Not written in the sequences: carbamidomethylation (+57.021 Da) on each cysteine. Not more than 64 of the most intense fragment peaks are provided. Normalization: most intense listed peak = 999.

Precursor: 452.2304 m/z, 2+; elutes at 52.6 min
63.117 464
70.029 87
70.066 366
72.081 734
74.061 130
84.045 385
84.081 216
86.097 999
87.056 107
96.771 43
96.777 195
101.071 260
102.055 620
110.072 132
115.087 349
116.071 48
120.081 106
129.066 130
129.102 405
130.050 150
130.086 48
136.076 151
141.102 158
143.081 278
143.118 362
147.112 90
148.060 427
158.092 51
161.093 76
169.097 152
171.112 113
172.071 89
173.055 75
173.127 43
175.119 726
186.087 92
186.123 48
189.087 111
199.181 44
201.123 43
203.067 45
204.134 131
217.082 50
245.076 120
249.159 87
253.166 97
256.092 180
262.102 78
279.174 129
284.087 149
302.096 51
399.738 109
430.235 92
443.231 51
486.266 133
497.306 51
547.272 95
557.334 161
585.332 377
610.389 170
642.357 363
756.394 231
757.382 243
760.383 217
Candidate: LRESVGNE
Reliability: strong
Alternatives: none close
Modified residues: none | Molecular formula: C36H62N12O15 | Precursor error: +0.5 ppm | Explained intensity: 39% | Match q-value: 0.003 | Observed mass: 902.446 Da | Specificity: one end was not made by the enzyme
Fragment matches: 72.081 [imm(V)], 84.045 [imm(E-H2O)], 86.097 [imm(L/I)], 87.056 [imm(N)], 102.055 [imm(E)], 130.050 [y1-H2O], 148.060 [y1], 245.076 [y2-NH3], 253.166 [b2-NH3], 262.102 [y2], 302.096 [y3-NH3], 486.266 [b4], 585.332 [b5], 642.357 [b6], 756.394 [b7]

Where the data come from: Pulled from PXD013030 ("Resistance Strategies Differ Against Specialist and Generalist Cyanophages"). Conditions of this sample: organism: Synechococcus; treatment: cyanophage infection. Digestion: trypsin. Run on Q Exactive, fragmented with HCD.